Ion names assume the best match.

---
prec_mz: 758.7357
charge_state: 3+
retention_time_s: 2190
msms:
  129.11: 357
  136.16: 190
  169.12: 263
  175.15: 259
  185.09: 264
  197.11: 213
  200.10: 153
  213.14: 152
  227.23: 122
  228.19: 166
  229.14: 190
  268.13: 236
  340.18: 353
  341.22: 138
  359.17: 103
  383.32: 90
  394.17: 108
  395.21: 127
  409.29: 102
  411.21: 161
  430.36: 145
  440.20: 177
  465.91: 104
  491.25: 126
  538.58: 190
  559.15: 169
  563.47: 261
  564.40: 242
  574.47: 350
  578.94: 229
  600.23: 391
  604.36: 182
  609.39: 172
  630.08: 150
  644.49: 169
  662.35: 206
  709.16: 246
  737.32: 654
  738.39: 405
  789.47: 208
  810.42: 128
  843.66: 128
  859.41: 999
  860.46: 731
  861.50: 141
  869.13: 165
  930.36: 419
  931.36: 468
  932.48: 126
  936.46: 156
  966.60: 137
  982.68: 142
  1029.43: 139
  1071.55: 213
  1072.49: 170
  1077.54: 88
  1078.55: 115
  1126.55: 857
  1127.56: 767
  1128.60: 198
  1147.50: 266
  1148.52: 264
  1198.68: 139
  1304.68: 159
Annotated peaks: {"175.15": "y1 +R", "491.25": "y5", "604.36": "y6 +L", "859.41": "y9 +PSA", "430.36": "y9 2+", "930.36": "y10 +A", "465.91": "y10 2+", "1029.43": "y11 +V", "1126.55": "y12 +P", "609.39": "b6", "1077.54": "b11", "574.47": "b12 2+ +A", "936.46": "b20 2+", "931.36": "b10-H2O", "409.29": "b4 or b8-H2O 2+", "932.48": "b10-H2O isotope", "1127.56": "y12 isotope"}
Possible identities:
1. ISHASLQ[Deamidated]PGGQAPVAPSALSAGTR: 40%
2. ISHASLQPGGQAPVAPSALSAGTR at M+1: 35%
3. ISHASLQPGGQ[Deamidated]APVAPSALSAGTR: 15%

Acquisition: Enzyme used for proteolysis: trypsin. Acquired on Orbitrap Fusion with HCD. Expect fragment mass errors of up to 0.5 m/z.